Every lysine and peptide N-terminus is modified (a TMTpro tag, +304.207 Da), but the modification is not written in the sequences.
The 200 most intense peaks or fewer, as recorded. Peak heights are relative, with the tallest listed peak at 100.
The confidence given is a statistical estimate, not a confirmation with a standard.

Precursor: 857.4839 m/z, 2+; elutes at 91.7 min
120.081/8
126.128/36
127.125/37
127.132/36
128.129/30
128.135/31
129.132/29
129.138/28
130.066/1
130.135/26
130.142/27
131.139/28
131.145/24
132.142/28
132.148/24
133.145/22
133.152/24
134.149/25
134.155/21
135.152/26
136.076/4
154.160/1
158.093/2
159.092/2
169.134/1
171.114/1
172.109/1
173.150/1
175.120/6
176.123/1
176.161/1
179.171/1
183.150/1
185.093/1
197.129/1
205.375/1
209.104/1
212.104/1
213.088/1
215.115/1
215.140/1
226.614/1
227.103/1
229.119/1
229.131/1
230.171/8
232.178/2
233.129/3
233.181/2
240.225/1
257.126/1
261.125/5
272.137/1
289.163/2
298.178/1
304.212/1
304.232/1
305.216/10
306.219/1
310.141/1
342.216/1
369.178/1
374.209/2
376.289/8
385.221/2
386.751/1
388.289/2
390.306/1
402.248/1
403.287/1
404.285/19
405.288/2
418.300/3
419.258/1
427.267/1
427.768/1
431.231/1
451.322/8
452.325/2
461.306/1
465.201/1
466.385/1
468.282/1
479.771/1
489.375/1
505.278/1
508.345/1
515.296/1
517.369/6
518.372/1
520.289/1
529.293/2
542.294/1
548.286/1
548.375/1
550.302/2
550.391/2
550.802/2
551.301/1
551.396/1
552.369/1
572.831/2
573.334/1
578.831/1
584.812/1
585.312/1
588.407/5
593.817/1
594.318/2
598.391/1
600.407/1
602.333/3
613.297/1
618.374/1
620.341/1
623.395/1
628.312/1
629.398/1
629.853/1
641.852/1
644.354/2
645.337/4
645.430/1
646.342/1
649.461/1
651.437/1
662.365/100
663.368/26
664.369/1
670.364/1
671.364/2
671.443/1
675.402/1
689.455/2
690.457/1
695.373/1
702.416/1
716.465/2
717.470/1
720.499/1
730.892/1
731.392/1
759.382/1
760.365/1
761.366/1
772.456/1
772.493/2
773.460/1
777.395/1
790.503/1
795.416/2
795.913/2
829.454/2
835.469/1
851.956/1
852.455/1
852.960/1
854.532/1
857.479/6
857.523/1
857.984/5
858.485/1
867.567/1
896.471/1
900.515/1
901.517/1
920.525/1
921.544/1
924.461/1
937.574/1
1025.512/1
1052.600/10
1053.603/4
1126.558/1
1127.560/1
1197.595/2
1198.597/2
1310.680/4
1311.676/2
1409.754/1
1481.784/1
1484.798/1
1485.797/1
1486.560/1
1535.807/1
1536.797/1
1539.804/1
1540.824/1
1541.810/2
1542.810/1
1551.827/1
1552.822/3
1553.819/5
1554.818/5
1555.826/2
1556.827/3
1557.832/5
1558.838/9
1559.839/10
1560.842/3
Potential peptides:
1) VLATTFDPYLGGR (99%)
Modifications: only the fixed ones | Elemental formula: C73[13C]7H125N17[15N]2O22 | Explained intensity: 81% | Bond coverage: 10 of 12 | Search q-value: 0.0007 | Protein match: Heat shock 70 kDa protein 4L (Hspa4l, P48722) | Protein positions: 222-234 | Species: Mus musculus
Peaks accounted for: 120.081 Imm-F; 126.128 reporter; 127.125 reporter; 127.132 reporter; 128.129 reporter; 128.135 reporter; 129.132 reporter; 129.138 reporter; 130.135 reporter; 130.142 reporter; 131.139 reporter; 131.145 reporter; 132.142 reporter; 132.148 reporter; 133.145 reporter; 133.152 reporter; 134.149 reporter; 134.155 reporter; 135.152 reporter; 136.076 Imm-Y; 158.093 y1-NH3; 171.114 int. LG; 175.120 y1; 176.123 y1 13C; 185.093 int. DP-CO; 213.088 int. DP; 215.115 y2-NH3; 233.129 int. PY-CO; 261.125 int. PY; 272.137 y3-NH3; 289.163 y3; 305.216 cleaved tag; 306.219 cleaved tag 13C; 374.209 int. PYL; 376.289 a1; 385.221 y4-NH3; 402.248 y4; 404.285 b1; 405.288 b1 13C; 431.231 int. PYLG; 465.201 int. TTFD; 489.375 a2; 517.369 b2; 518.372 b2 13C; 548.286 y5-NH3; 588.407 b3; 645.337 y6-NH3; 646.342 y6-NH3 13C; 662.365 y6; 663.368 y6 13C; 664.369 y6 13C2; 671.443 b4-H2O; 689.455 b4; 690.457 b4 13C; 759.382 y7-H2O; 760.365 y7-NH3; 761.366 y7-NH3 13C; 772.493 b5-H2O; 777.395 y7; 790.503 b5; 857.479 precursor 2+; 857.984 precursor 2+ 13C; 858.485 precursor 2+ 13C2; 924.461 y8; 937.574 b6; 1025.512 y9; 1052.600 b7; 1053.603 b7 13C; 1126.558 y10; 1127.560 y10 13C; 1197.595 y11; 1198.597 y11 13C; 1310.680 y12; 1311.676 y12 13C

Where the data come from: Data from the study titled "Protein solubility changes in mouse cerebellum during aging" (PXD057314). Sampled organism(s): Mus musculus. The study examines how protein solubility in mouse cerebellum changes with age, profiling soluble and insoluble (insolubilome) tissue fractions. Samples were pooled in one 18-plex TMT set, and each run is one basic pH reverse phase fraction of that pooled mix. Experimental condition: run type: fraction series; material: cerebellum; fraction: 20. The enzyme used for digestion was trypsin. Precursors were fragmented using HCD; instrument: Orbitrap Exploris 480.